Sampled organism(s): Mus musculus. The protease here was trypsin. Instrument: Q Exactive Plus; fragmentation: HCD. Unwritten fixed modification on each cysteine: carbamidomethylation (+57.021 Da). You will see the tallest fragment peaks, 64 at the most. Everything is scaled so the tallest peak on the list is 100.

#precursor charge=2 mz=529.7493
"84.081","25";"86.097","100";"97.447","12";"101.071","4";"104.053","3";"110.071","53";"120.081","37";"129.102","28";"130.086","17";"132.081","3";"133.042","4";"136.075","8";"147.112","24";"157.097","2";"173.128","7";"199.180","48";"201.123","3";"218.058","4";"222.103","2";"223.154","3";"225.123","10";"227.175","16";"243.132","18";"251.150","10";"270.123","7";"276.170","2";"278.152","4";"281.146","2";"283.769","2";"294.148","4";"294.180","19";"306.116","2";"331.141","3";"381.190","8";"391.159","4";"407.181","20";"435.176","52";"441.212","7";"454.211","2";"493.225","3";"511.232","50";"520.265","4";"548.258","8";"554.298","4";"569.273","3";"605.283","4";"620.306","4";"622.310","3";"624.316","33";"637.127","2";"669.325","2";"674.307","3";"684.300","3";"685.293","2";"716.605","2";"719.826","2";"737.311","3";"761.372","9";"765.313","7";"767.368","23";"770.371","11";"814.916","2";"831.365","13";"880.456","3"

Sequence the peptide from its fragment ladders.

Neutral precursor mass: 1057.484 Da, from m/z 529.7493 at charge 2+.

y ions read from the C-terminal end; the starting point is water plus a proton (19.018):
y1 147.112: +128.094 = K
y2 294.180: +147.068 = F
y3 454.211: +160.031 = C(+57.02)
y4 511.232: +57.021 = G
y5 624.316: +113.084 = L/I
y6 761.372: +137.056 = H
Between the last y ion and the whole peptide (MH+): 297.12 = a gap (residues unknown)

The b series is read from the N-terminus and starts from a proton (1.007):
b(n) 435.176: +434.169 = a gap (residues unknown)
b(n) 548.258: +113.082 = L/I
b(n) 605.283: +57.025 = G
b(n) 765.313: +160.030 = C(+57.02)
Subtracting water and the last b ion from MH+: 275.17 = a mass that would fit F + K

Partial sequence: [297.12 Da]HLGCFK. I and L are not distinguished.

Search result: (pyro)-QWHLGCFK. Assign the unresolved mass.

297.12: (pyro)-QW, 297.111 by calculation
Whole peptide: calculated 1057.480 Da, measured 1057.484.

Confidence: high
Marked peaks:
m/z 84.081: immonium K-NH3
m/z 86.097: immonium L/I
m/z 101.071: immonium Q
m/z 110.071: immonium H
m/z 120.081: immonium F
m/z 129.102: y1-H2O
m/z 130.086: y1-NH3
m/z 133.042: immonium C(cam)
m/z 147.112: y1
m/z 218.058: internal-GC
m/z 223.154: internal-HL-CO
m/z 251.150: internal-HL
m/z 270.123: a2
m/z 276.170: y2-H2O
m/z 294.180: y2
m/z 331.141: internal-LGC
m/z 381.190: y6++
m/z 407.181: a3
m/z 435.176: b3
m/z 454.211: y3
m/z 511.232: y4
m/z 520.265: a4
m/z 548.258: b4
m/z 605.283: b5
m/z 624.316: y5
m/z 761.372: y6
m/z 765.313: b6